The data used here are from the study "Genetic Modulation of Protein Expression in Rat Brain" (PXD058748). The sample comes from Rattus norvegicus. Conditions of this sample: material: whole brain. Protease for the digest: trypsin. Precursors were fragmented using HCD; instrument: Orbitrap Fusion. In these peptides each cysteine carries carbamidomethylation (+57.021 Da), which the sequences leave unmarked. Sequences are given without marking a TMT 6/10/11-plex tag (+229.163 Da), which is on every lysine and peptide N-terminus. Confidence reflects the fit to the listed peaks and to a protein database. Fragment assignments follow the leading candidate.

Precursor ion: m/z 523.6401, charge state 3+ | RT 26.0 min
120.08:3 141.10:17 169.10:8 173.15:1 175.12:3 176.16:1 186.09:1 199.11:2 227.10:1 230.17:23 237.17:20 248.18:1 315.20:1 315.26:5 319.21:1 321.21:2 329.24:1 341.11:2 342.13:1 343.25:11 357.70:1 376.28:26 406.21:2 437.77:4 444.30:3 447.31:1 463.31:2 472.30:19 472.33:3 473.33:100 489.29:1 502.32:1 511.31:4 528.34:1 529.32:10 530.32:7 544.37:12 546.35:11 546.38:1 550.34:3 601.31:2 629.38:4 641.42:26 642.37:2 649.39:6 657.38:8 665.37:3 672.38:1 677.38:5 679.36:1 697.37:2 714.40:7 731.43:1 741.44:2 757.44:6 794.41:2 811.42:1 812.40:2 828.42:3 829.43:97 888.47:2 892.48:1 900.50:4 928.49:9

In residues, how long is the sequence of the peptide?
A total of 11 residues.

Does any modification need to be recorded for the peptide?
No modification to report.

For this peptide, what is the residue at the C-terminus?
K (lysine).

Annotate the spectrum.
376.28 y1, 473.33 y2, 237.17 y2^2, 544.37 y3, 641.42 y4, 321.21 y4^2, 343.25 b1, 472.30 b2, 529.32 b3, 657.38 b4, 714.40 b5, 829.43 b6, 928.49 b7, 511.31 b3-H2O, 697.37 b5-NH3, 811.42 b6-H2O, 812.40 b6-NH3, 315.26 a1, 444.30 a2, 629.38 a4, 900.50 a7, 141.10 internal PA-CO, 169.10 internal PA, 186.09 internal GQ, 230.17 intact tag

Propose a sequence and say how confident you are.
* LEGQGDVPAPK [0.99]

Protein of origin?
Protein SGT1 homolog (Sugt1, B0BN85), residues 228 to 238.

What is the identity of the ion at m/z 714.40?
At m/z 714.40 the ion is b5, which denotes the first 5 residues (LEGQG), charge 1+.

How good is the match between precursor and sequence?
The m/z calculates to 523.6398, so the error is +0.6 ppm.

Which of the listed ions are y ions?
y1, y2, y3 and y4.